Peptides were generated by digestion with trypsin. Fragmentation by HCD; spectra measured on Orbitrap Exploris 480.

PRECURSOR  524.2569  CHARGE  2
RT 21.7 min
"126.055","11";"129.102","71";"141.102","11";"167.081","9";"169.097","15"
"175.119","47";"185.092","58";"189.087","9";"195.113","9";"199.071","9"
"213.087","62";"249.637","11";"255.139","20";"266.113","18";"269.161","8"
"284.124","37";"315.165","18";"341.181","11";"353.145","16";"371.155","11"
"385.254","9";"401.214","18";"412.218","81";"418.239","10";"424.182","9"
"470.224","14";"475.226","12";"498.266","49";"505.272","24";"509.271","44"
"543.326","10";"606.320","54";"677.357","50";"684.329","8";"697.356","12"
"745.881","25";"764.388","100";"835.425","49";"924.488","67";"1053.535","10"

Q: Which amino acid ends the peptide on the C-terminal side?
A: Arginine, i.e. R.

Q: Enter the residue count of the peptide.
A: It contains 11 residues.

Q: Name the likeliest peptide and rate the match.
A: DPASATSGSVR
Conf.: 0.99
Also possible: none found

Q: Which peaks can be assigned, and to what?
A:
y1	175.119
y4	418.239
y5	505.272
y6	606.320
y7	677.357
y8	764.388
y9	835.425
b2	213.087
b3	284.124
b4	371.155
y4-NH3	401.214
b3-H2O	266.113
b4-H2O	353.145
b5-H2O	424.182
a2	185.092
int PA-CO	141.102
int PA	169.097
int TS	189.087

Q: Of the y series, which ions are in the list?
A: y1, y4, y5, y6, y7, y8 and y9.

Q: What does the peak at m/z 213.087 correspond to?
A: What appears at m/z 213.087 is b2, namely the first 2 residues (DP), charge 1+.